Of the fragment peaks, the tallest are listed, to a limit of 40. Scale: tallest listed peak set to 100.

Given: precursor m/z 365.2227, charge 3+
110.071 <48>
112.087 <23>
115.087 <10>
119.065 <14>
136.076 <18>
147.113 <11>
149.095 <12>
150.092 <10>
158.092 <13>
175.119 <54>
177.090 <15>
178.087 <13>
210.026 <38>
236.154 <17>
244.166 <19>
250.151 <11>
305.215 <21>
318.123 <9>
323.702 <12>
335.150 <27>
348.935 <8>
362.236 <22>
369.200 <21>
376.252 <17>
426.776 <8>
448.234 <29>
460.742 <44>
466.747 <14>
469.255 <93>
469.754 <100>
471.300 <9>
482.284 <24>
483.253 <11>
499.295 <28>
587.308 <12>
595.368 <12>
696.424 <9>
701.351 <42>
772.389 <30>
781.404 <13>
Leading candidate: (tmtpro)-GHLLHGR
Confidence in the match: near certain, 99%
Monoisotopic mass: 1092.6477 Da | Mass error: -1.3 ppm | Intensity explained: 30% | Cleavages seen: 5 of 6 | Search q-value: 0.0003 | Species: Mus musculus | Neutral mass: 1092.646 Da | Order not shown by the fragments: H5-G6
Peaks accounted for: H immonium at 110.071; R-NH3 immonium at 112.087; y1-NH3 at 158.092; y1 at 175.119; b2^2 at 250.151; tag ion at 305.215; b1 at 362.236; y3 at 369.200; a2 at 471.300; y4 at 482.284; b2 at 499.295; y5 at 595.368

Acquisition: The study covers Acyrthosiphon pisum and Mus musculus. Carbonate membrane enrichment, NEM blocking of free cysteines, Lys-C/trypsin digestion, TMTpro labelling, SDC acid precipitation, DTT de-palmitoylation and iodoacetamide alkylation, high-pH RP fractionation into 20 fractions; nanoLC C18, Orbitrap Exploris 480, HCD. Sample conditions: material: tissue membrane protein fraction (pooled TMT mix of six tissues); tmt channels: kidney, heart, brain, liver, brown adipose tissue, white adipose tissue (2 replicates each), tissue mixture; extract: SDC-ACE enriched de-palmitoylated peptides; method: TMTpro labelling, high pH RP fractionation, Orbitrap Exploris 480, HCD; fraction: high pH fraction 05. Cleaved with trypsin. The peptide ions were fragmented by HCD.